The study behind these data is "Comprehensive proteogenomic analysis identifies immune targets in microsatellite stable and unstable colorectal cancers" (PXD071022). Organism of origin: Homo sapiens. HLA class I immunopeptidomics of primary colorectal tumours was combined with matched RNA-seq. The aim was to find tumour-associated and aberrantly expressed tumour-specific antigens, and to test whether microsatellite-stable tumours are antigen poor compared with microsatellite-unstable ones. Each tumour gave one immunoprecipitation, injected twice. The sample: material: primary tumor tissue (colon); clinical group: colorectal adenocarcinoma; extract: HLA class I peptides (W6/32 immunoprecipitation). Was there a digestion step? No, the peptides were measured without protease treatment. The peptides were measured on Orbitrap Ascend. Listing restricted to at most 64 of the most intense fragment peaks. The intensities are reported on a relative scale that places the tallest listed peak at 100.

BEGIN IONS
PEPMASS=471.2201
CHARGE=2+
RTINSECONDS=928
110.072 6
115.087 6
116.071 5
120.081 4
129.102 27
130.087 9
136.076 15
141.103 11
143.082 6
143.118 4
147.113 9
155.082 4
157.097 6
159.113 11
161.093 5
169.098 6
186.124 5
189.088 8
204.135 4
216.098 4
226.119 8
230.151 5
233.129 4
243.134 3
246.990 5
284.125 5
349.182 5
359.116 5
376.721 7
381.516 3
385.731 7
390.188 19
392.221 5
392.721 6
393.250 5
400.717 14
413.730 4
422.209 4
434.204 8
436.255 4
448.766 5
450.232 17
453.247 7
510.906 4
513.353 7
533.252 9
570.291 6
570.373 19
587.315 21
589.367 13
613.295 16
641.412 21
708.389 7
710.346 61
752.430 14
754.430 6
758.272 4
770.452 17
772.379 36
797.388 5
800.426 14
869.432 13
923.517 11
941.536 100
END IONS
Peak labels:
710.346 y6
390.188 y7-H2O++
450.232 y4
613.295 y5
136.076 imm(Y)
349.182 y3
797.388 y7
Candidates:
* GSSPYTSSR: 99%
Formula: C38H60N12O16; Theoretical neutral mass: 940.4250 Da; Mass error: +0.7 ppm; Protein: Proline-, glutamic acid- and leucine-rich protein 1 (PELP1, Q8IZL8); Residues: 566-574; Organism: Homo sapiens; Measured neutral mass: 940.426 Da; Residues the ladder does not order: G1-S2, S7-R9